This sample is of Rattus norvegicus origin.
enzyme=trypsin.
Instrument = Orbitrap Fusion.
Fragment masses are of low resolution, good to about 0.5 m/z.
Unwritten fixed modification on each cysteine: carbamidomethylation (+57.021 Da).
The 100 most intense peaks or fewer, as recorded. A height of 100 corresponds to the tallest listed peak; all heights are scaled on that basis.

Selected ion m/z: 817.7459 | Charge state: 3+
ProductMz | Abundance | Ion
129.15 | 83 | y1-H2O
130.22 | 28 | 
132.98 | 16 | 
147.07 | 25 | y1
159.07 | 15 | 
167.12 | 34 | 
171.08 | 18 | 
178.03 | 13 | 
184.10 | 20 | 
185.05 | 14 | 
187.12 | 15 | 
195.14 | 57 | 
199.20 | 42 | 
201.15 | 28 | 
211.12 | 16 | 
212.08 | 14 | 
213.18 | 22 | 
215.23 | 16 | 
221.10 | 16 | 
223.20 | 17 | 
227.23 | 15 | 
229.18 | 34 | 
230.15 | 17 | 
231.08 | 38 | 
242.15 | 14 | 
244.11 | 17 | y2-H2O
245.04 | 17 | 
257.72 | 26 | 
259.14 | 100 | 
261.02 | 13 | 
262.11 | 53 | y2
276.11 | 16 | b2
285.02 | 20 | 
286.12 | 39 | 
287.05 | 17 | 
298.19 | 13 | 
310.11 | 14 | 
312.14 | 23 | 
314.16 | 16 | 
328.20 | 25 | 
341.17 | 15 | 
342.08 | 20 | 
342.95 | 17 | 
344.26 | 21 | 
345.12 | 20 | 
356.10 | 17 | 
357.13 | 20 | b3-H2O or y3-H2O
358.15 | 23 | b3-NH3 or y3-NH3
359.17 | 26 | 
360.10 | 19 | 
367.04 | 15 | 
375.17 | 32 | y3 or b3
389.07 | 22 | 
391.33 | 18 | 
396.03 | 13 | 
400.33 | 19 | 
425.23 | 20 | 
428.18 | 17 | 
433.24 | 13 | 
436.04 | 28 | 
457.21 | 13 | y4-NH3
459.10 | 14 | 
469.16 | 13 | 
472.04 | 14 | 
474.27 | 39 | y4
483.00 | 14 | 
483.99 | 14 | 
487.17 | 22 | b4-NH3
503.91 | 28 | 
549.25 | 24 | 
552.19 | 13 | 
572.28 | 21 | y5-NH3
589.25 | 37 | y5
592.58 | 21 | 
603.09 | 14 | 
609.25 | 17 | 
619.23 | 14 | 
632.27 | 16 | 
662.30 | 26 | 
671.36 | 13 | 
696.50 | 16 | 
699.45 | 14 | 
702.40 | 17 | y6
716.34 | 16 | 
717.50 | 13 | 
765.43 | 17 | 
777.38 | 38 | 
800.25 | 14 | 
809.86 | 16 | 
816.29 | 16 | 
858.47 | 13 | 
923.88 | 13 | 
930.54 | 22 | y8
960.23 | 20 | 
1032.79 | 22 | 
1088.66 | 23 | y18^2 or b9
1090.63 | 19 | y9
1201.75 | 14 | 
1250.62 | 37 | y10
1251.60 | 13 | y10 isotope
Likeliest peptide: QM(+15.99)VETELKLICCDILDVLDK (very strong, 99%)
Modified residues: oxidation on M2; Monoisotopic mass: 2450.2107 Da; Mass error: +2.1 ppm; Backbone bonds with an ion: 9 of 19; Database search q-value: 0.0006; Observed mass: 2450.216 Da